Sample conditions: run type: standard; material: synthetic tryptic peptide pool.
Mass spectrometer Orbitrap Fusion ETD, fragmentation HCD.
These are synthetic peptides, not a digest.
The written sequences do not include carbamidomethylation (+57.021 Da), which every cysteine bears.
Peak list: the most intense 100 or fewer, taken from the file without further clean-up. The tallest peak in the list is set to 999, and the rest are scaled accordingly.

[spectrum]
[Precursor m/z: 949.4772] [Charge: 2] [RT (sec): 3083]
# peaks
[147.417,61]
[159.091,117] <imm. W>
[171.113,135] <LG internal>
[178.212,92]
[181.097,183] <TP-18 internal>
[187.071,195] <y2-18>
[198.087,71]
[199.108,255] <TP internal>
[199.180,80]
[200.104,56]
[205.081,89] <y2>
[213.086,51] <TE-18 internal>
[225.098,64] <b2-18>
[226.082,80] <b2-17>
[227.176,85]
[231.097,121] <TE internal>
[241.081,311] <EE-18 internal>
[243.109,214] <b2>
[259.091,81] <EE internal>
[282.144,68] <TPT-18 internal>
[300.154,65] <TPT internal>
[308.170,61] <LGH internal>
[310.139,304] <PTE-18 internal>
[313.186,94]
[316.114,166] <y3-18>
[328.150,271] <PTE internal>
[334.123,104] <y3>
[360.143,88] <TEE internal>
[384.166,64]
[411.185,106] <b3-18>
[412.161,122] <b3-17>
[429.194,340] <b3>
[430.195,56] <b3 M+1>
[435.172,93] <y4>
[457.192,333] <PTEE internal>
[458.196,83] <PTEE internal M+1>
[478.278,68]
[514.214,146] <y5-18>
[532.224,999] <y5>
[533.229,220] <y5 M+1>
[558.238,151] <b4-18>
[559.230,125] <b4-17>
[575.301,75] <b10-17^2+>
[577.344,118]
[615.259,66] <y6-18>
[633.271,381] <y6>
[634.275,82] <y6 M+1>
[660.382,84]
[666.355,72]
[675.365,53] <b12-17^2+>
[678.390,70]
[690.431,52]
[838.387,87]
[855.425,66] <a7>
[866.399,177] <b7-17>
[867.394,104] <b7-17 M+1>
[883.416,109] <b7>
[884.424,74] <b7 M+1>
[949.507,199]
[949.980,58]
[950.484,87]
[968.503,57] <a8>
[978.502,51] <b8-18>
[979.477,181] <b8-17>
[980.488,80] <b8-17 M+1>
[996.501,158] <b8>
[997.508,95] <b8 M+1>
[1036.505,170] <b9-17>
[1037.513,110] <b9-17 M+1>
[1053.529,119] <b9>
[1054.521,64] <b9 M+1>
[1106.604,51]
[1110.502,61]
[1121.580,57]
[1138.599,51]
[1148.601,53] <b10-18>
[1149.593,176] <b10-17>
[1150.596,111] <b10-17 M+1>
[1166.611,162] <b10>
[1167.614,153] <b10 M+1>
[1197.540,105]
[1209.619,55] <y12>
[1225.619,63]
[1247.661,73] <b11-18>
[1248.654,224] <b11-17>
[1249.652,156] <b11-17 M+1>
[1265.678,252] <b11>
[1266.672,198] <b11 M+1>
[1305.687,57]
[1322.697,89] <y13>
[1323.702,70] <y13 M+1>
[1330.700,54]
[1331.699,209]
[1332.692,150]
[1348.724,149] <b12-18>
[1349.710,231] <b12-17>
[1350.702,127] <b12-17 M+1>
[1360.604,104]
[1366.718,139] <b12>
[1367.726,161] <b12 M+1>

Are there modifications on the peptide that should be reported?
None.

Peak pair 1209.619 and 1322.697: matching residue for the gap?
For a gap of 113.078, the match is leucine or isoleucine (L/I), with residue mass 113.084.

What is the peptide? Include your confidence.
QNWFLGHLGLVTPTEEG
Est. probability: 99%
Other possibilities: none close

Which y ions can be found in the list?
y2, y3, y4, y5, y6, y12 and y13.

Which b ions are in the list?
b2, b3, b7, b8, b9, b10, b11 and b12.

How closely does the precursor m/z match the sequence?
The m/z should be 949.4758 in theory, so the error is +1.5 ppm.

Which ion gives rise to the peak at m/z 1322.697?
At m/z 1322.697: y13, corresponding to the last 13 residues (LGHLGLVTPTEEG), charge 1+.